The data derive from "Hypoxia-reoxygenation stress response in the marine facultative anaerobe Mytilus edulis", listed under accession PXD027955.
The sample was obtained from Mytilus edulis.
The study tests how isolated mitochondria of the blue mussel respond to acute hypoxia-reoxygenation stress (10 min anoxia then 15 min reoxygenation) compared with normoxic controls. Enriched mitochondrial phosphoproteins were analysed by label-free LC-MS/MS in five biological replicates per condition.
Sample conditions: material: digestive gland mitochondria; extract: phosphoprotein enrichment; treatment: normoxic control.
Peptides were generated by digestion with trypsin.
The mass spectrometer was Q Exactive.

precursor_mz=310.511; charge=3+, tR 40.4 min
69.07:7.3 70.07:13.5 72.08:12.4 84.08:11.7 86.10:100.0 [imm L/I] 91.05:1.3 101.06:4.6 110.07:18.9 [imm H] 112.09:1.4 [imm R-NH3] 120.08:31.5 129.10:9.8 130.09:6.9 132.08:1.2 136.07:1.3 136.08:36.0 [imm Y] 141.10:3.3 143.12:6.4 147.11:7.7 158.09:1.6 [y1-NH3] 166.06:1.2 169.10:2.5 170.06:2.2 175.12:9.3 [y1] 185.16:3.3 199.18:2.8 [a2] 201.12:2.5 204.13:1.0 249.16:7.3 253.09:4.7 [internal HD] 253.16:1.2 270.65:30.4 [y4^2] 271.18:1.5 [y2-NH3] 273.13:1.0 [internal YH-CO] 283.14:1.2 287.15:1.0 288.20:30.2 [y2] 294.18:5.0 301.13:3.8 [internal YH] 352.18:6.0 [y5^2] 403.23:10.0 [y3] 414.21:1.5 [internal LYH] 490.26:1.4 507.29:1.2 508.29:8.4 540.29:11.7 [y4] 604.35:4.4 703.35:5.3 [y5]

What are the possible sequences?
ILYHDLR
How sure: 0.99
Close rivals: nothing close

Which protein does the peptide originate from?
Pentatricopeptide repeat-containing protein (MEDL_7014, A0A8S3QDA2), residues 228 to 234.